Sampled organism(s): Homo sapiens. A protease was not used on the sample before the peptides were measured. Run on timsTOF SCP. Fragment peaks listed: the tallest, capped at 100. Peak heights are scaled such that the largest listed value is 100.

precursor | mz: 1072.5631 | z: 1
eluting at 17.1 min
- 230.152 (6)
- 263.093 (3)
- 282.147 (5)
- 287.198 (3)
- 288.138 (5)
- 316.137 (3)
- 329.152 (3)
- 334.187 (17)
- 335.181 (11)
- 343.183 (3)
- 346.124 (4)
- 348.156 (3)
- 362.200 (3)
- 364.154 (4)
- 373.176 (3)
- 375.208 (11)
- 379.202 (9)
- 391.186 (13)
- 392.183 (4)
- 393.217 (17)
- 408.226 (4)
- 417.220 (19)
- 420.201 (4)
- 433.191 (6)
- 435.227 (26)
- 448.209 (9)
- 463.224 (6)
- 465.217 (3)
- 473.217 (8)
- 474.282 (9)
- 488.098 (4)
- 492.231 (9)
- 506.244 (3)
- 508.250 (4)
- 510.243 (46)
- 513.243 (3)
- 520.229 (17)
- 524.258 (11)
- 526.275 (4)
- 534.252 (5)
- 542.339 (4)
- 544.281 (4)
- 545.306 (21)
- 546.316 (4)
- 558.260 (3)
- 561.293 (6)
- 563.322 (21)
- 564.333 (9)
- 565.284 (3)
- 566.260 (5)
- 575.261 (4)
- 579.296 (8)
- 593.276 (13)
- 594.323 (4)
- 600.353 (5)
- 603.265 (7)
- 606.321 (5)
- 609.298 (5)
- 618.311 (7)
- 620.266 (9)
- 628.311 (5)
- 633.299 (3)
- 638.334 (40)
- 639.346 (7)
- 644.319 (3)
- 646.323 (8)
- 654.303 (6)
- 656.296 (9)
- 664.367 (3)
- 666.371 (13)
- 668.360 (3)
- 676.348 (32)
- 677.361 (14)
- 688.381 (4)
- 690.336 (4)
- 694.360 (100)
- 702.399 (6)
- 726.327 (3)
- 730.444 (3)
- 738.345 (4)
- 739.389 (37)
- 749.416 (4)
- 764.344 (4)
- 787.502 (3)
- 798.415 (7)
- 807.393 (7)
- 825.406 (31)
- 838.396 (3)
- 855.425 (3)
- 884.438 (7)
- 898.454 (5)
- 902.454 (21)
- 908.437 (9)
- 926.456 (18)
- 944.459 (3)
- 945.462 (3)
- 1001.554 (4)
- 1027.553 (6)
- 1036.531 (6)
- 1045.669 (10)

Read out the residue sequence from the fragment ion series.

The precursor's neutral mass is 1071.556 Da, given m/z 1072.5631 and charge 1+.

The y ladder begins at 19.018 (water plus a proton) and is read from the C-terminus:
y? 379.202: +360.184 = residues left unassigned
y? 510.243: +131.041 = M
y? 638.334: +128.091 = K
y? 739.389: +101.055 = T
y? 902.454: +163.065 = Y
Beyond the last y ion, up to the whole peptide (MH+): 170.11 = maybe A + V, or G + L/I; order not shown

b series, N-terminal end first, starting from the mass of a proton (1.007):
b? 435.227: +434.220 = residues left unassigned
b? 563.322: +128.095 = K
b? 694.360: +131.038 = M
b? 825.406: +131.046 = M
b? 926.456: +101.050 = T
Interval from the last b ion to the full peptide (MH+ less H2O): 128.10 = K

Result: [170.11]YTKMMTK, incomplete where a mass is shown.

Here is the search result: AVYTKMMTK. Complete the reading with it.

170.11: AV, 170.106 by calculation
The peptide's calculated mass is 1071.546 Da.

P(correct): 0.99
Annotated peaks: 230.152 = y2-H2O | 263.093 = int(MM) | 375.208 = int(YTK-H2O) | 379.202 = y3 | 391.186 = int(KMM) | 392.183 = int(KMM) iso1 | 393.217 = int(YTK) | 417.220 = b4-H2O | 435.227 = b4 | 492.231 = y4-H2O | 510.243 = y4 | 524.258 = int(YTKM) | 545.306 = b5-H2O | 546.316 = b5-H2O iso1 | 563.322 = b5 | 564.333 = b5 iso1 | 638.334 = y5 | 639.346 = y5 iso1 | 666.371 = a6 | 676.348 = b6-H2O | 677.361 = b6-H2O iso1 | 694.360 = b6 | 739.389 = y6 | 807.393 = b7-H2O | 825.406 = b7 | 884.438 = y7-H2O | 898.454 = a8 | 902.454 = y7 | 908.437 = b8-H2O | 926.456 = b8